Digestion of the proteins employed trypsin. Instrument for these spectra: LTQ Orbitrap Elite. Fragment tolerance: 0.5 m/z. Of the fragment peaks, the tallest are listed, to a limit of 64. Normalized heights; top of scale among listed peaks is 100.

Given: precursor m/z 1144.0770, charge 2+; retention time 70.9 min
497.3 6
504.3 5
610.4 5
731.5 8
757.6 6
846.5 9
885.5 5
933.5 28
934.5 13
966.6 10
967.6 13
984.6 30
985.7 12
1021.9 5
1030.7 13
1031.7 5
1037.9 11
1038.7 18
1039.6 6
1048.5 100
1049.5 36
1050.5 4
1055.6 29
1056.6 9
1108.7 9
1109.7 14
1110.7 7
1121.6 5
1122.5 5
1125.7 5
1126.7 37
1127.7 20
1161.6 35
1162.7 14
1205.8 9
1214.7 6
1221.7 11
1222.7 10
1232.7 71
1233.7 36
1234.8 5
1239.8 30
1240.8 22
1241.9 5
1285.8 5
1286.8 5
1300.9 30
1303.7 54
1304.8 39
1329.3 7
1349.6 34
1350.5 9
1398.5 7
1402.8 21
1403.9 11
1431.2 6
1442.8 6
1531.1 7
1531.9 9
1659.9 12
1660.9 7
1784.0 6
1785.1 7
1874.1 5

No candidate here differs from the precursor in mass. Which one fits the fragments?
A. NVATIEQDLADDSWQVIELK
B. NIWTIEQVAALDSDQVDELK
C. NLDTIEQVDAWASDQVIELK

B, sequence NIWTIEQVAALDSDQVDELK. The counts of b and y ions that match are 8 for A, 20 for B and 2 for C.

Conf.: confident
Matched peaks:
* 504.3 = y4
* 731.5 = y6
* 846.5 = y7
* 933.5 = y8
* 1048.5 = y9
* 1161.6 = y10
* 1232.7 = y11
* 1303.7 = y12
* 1402.8 = y13
* 1659.9 = y15
* 1874.1 = y17
* 1030.7 = y18++
* 757.6 = b6
* 885.5 = b7
* 984.6 = b8
* 1055.6 = b9
* 1126.7 = b10
* 1239.8 = b11
* 1784.0 = b16
* 1214.7 = y11-H2O
* 1285.8 = y12-H2O
* 1286.8 = y12-NH3
* 497.3 = b4-H2O
* 610.4 = b5-H2O
* 966.6 = b8-H2O
* 967.6 = b8-NH3
* 1038.7 = b9-NH3
* 1108.7 = b10-H2O
* 1109.7 = b10-NH3
* 1221.7 = b11-H2O
* 934.5 = y8 iso1
* 985.7 = b8 iso1
* 1039.6 = b9-NH3 iso1
* 1049.5 = y9 iso1
* 1056.6 = b9 iso1
* 1110.7 = b10-NH3 iso1
* 1127.7 = b10 iso1
* 1162.7 = y10 iso1
* 1233.7 = y11 iso1
* 1240.8 = b11 iso1
* 1304.8 = y12 iso1
* 1403.9 = y13 iso1
* 1660.9 = y15 iso1
* 1785.1 = b16 iso1